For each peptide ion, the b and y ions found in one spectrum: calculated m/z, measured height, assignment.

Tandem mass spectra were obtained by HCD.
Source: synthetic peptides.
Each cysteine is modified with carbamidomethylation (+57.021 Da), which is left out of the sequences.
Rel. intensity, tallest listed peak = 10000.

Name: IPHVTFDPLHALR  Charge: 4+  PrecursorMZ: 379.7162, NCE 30
BEGIN PEAKS
175.119(1532) = y(1)
211.144(721) = b(2)
236.150(64) = y(6)+++
248.653(7026) = y(4)++
288.203(966) = y(2)
305.195(942) = y(5)++
348.197(1288) = b(6)++
348.203(1288) = b(3)
353.722(10000) = y(6)++
359.240(5527) = y(3)
405.711(98) = b(7)++
411.235(1488) = y(7)++
435.907(3406) = y(11)+++
447.271(166) = b(4)
468.258(1769) = y(12)+++
484.769(944) = y(8)++
496.299(9790) = y(4)
535.293(2013) = y(9)++
548.319(169) = b(5)
584.827(1246) = y(10)++
609.383(1890) = y(5)
653.357(335) = y(11)++
706.436(4282) = y(6)
810.414(377) = b(7)
821.463(1232) = y(7)
907.467(353) = b(8)
968.531(693) = y(8)
1069.579(614) = y(9)
1168.647(84) = y(10)
END PEAKS

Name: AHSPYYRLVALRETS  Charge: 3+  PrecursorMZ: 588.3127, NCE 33
BEGIN PEAKS
106.050(148) = y(1)
207.098(112) = y(2)
209.103(6831) = b(2)
296.135(1580) = b(3)
336.140(23) = y(3)
438.212(56) = b(7)++
492.241(84) = y(4)
494.754(28) = b(8)++
522.812(63) = y(9)++
544.288(59) = b(9)++
556.251(35) = b(5)
579.806(127) = b(10)++
604.343(167) = y(10)++
605.325(127) = y(5)
636.348(22) = b(11)++
676.362(463) = y(6)
685.875(300) = y(11)++
734.401(7842) = y(12)++
775.431(287) = y(7)
777.917(10000) = y(13)++
778.920(1591) = b(13)++
846.447(192) = y(14)++
888.515(293) = y(8)
END PEAKS

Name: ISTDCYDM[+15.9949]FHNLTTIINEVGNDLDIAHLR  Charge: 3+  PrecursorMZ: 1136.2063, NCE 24
BEGIN PEAKS
175.119(1267) = y(1)
201.123(620) = b(2)
288.203(1956) = y(2)
425.262(1075) = y(3)
496.299(2244) = y(4)
562.296(703) = y(10)++
609.383(2466) = y(5)
611.831(776) = y(11)++
724.410(697) = y(6)
733.373(2205) = y(13)++
789.915(1113) = y(14)++
837.494(1788) = y(7)
914.898(1160) = b(15)++
971.440(2103) = b(16)++
1028.461(759) = b(17)++
1066.564(1237) = y(9)
1092.982(3604) = b(18)++
1123.585(10000) = y(10)
1142.517(861) = b(19)++
1222.654(3887) = y(11)
1351.696(729) = y(12)
1415.695(861) = y(24)++
1465.739(4028) = y(13)
END PEAKS

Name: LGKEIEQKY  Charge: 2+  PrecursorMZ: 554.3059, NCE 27
BEGIN PEAKS
171.113(999) = b(2)
182.081(3745) = y(1)
299.208(1815) = b(3)
310.176(5771) = y(2)
428.250(5562) = b(4)
438.235(3362) = y(3)
463.769(7427) = b(8)++
469.253(7446) = y(7)++
497.764(10000) = y(8)++
541.334(5298) = b(5)
567.277(3269) = y(4)
670.377(6655) = b(6)
680.361(4436) = y(5)
798.436(9194) = b(7)
809.404(6982) = y(6)
926.531(1945) = b(8)
937.499(1722) = y(7)
994.520(3445) = y(8)
END PEAKS

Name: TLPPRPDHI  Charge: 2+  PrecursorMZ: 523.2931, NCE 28
BEGIN PEAKS
132.102(1178) = y(1)
215.139(1987) = b(2)
269.161(1378) = y(2)
416.227(10000) = y(7)++
734.394(1034) = y(6)
831.447(5356) = y(7)
914.484(997) = b(8)
END PEAKS

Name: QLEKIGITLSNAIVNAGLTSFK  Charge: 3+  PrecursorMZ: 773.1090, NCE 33
BEGIN PEAKS
147.113(2090) = y(1)
242.150(1516) = b(2)
294.181(1102) = y(2)
371.193(618) = b(3)
381.213(1528) = y(3)
482.261(3081) = y(4)
542.324(561) = b(10)++
595.345(1735) = y(5)
599.346(953) = b(11)++
612.372(822) = b(5)
617.843(644) = y(12)++
634.864(2357) = b(12)++
652.366(3477) = y(6)
669.393(763) = b(6)
723.404(2390) = y(7)
782.477(643) = b(7)
837.446(6992) = y(8)
883.525(615) = b(8)
936.515(10000) = y(9)
1049.599(4131) = y(10)
1120.636(1046) = y(11)
1234.679(1002) = y(12)
1268.721(715) = b(12)
1321.711(883) = y(13)
END PEAKS

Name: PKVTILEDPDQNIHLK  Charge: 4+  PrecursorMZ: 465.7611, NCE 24
BEGIN PEAKS
147.113(953) = y(1)
226.155(293) = b(2)
260.197(648) = y(2)
270.181(630) = b(5)++
312.695(266) = y(5)++
322.179(1936) = y(8)+++
326.723(468) = b(6)++
360.521(235) = y(9)+++
391.245(498) = b(7)++
397.256(814) = y(3)
426.271(471) = b(4)
434.238(497) = y(7)++
441.230(1576) = y(11)+++
448.758(2095) = b(8)++
482.764(10000) = y(8)++
510.340(359) = y(4)
534.282(227) = b(14)+++
539.355(3235) = b(5)
540.278(3716) = y(9)++
554.798(682) = b(10)++
604.799(3215) = y(10)++
624.383(865) = y(5)
652.439(618) = b(6)
661.341(1927) = y(11)++
752.441(673) = y(6)
867.468(531) = y(7)
896.509(316) = b(8)
964.521(698) = y(8)
END PEAKS

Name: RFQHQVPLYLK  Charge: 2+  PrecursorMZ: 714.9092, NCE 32
BEGIN PEAKS
147.113(3066) = y(1)
260.197(2705) = y(2)
349.180(2710) = b(5)++
398.714(7930) = b(6)++
423.260(2561) = y(3)
432.235(434) = b(3)
447.241(2474) = b(7)++
503.783(7324) = b(8)++
536.344(243) = y(4)
569.294(1206) = b(4)
585.314(3162) = b(9)++
633.397(4097) = y(5)
641.856(767) = b(10)++
697.353(2170) = b(5)
732.465(284) = y(6)
796.421(10000) = b(6)
893.474(239) = b(7)
1006.558(2507) = b(8)
1169.621(3435) = b(9)
1282.705(1011) = b(10)
END PEAKS

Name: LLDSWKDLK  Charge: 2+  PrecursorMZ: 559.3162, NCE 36
BEGIN PEAKS
147.113(3298) = y(1)
227.175(2622) = b(2)
260.197(7051) = y(2)
342.202(1132) = b(3)
345.203(66) = y(5)++
375.224(2476) = y(3)
388.719(637) = y(6)++
429.234(539) = b(4)
446.232(642) = y(7)++
502.774(1074) = y(8)++
503.319(1885) = y(4)
689.398(1786) = y(5)
743.409(230) = b(6)
776.430(3828) = y(6)
858.436(2788) = b(7)
891.457(10000) = y(7)
971.520(102) = b(8)
1004.541(2705) = y(8)
END PEAKS